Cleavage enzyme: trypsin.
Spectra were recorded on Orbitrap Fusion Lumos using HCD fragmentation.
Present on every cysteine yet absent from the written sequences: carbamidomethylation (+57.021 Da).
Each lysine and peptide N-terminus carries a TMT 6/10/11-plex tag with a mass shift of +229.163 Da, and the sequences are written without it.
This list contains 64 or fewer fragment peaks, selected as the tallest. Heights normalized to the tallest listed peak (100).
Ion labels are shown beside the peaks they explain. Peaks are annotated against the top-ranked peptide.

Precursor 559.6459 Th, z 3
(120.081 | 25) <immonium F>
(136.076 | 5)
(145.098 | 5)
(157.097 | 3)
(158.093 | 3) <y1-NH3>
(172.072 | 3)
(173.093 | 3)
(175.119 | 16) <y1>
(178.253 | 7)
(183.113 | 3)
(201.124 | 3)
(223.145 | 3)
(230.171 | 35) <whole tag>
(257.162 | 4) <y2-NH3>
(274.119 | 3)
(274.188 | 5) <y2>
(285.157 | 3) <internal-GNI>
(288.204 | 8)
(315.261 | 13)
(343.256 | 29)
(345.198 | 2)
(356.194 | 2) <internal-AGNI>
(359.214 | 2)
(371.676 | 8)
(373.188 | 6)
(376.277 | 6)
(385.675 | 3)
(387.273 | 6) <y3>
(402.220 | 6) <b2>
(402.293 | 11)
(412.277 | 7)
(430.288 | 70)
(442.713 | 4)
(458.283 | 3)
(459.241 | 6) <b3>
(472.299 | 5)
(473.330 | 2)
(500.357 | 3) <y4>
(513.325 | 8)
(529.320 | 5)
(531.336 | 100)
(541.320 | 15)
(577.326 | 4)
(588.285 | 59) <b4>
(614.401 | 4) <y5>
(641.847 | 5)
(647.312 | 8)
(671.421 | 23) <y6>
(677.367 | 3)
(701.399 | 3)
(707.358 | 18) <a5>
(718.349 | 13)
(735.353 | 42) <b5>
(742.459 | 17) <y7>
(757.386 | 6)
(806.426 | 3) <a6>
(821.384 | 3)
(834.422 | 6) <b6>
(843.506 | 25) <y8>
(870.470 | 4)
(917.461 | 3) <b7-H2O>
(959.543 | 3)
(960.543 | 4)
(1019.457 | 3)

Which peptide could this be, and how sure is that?
GDGQ[Deamidated]FVTAGNIIVR (99%)

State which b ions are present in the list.
b2, b3, b4, b5 and b6.

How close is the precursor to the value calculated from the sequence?
The deviation from the calculated m/z of 559.6438 is +3.7 ppm.

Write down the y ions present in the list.
y1, y2, y3, y4, y5, y6, y7 and y8.

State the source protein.
Large ribosomal subunit protein bL27 (rpmA, B8FUS1), residues 34 to 47.